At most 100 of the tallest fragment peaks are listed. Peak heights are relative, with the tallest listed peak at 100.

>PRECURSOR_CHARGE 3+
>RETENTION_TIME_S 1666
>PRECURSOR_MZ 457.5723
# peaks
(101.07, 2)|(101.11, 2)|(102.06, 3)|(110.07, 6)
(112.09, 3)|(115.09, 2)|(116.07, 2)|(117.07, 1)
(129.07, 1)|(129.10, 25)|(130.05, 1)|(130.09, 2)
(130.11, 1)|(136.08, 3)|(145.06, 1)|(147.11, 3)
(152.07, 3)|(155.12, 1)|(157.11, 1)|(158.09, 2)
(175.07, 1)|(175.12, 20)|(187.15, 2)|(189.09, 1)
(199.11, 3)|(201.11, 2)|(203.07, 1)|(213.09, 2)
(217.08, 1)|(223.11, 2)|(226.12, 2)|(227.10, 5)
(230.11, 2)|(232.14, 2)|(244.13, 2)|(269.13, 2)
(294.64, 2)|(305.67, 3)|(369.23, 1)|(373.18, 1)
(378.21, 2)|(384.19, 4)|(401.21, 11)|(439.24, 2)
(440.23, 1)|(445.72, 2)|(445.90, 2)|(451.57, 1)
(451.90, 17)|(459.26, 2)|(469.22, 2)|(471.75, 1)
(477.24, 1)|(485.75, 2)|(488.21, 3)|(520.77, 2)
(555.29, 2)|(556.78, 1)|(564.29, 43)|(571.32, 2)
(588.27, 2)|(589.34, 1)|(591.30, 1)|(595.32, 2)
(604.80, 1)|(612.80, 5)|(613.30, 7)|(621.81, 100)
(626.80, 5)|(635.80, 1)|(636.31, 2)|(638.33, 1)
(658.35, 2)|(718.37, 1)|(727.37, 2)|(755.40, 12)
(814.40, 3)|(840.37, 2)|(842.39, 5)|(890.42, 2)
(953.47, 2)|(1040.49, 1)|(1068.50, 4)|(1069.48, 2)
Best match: KDSERPSGIPER (99%)
Molecular formula: C56H95N19O21
Calculated monoisotopic mass: 1369.6950 Da
Backbone bonds with an ion: 8 of 11
Peak identities: a1 = 101.11, Imm-E = 102.06, Imm-R-NH3 = 112.09, int. SG-CO = 117.07, int. SG = 145.06, y1-H2O = 157.11, y1-NH3 = 158.09, int. DS-CO = 175.07, y1 = 175.12, int. SE-CO = 189.09, y3++ = 201.11, int. DS = 203.07, int. SE = 217.08, b2-H2O = 226.12, b2-NH3 = 227.10, b2 = 244.13, int. SER = 373.18, y7++ = 378.21, y3-NH3 = 384.19, y3 = 401.21, parent-H2O+++ = 451.57, parent-NH3+++ = 451.90, b9-NH3++ = 477.24, b9++ = 485.75, int. DSER = 488.21, y9++ = 520.77, y10-H2O++ = 555.29, y10++ = 564.29, y5 = 571.32, y11-H2O++ = 612.80, y11-NH3++ = 613.30, y11++ = 621.81, y6 = 658.35, y7 = 755.40, b8-NH3 = 840.37, b9-NH3 = 953.47

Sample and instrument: The sample originates from Homo sapiens. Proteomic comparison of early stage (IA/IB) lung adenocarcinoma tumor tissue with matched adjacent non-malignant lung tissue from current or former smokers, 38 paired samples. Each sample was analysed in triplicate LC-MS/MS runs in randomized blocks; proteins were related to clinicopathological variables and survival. Sample details: material: lung tissue; clinical group: adjacent non-malignant lung tissue; method: nanoLC-MS/MS, Q Exactive Plus, data-dependent, label-free. The spectra were recorded with HCD fragmentation.